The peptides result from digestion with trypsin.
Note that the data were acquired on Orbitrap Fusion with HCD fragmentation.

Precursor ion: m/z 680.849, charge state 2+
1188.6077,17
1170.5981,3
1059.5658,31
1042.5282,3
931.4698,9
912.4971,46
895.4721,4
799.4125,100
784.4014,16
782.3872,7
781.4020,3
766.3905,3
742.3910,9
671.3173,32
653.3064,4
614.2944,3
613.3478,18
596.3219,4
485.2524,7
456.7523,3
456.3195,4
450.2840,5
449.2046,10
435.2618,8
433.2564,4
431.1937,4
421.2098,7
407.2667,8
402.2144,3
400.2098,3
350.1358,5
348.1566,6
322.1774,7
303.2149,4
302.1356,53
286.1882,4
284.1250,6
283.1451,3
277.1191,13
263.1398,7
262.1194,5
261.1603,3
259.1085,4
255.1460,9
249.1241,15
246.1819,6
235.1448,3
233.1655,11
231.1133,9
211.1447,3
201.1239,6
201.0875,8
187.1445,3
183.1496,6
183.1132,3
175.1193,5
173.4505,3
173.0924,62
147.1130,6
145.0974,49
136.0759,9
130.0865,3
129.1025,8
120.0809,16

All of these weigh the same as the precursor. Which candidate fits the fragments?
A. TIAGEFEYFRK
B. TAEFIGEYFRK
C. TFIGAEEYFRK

B fits best. Matched b and y ions stand at 5 for A, 14 for B and 6 for C.

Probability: 99%
Identified fragments: 799.4125 = y6 | 173.0924 = b2 | 302.1356 = b3 | 145.0974 = a2 | 912.4971 = y7 | 1059.5658 = y8 | 613.3478 = y4 | 1188.6077 = y9 | 120.0809 = imm(F) | 249.1241 = internal EF-CO | 277.1191 = internal EF | 233.1655 = internal FI-CO | 449.2046 = b4 | 742.3910 = y5 | 136.0759 = imm(Y) | 201.0875 = internal AE | 129.1025 = y1-H2O | 782.3872 = y6-NH3 | 421.2098 = a4 | 147.1130 = y1 | 348.1566 = internal AEF | 284.1250 = b3-H2O | 450.2840 = y3 | 350.1358 = internal GEY | 433.2564 = y3-NH3 | 596.3219 = y4-NH3 | 286.1882 = y2-NH3 | 895.4721 = y7-NH3 | 303.2149 = y2 | 431.1937 = b4-H2O | 259.1085 = internal EF-H2O | 130.0865 = y1-NH3 | 1170.5981 = y9-H2O | 456.7523 = y7²⁺ | 781.4020 = y6-H2O | 400.2098 = y6²⁺ | 261.1603 = internal FI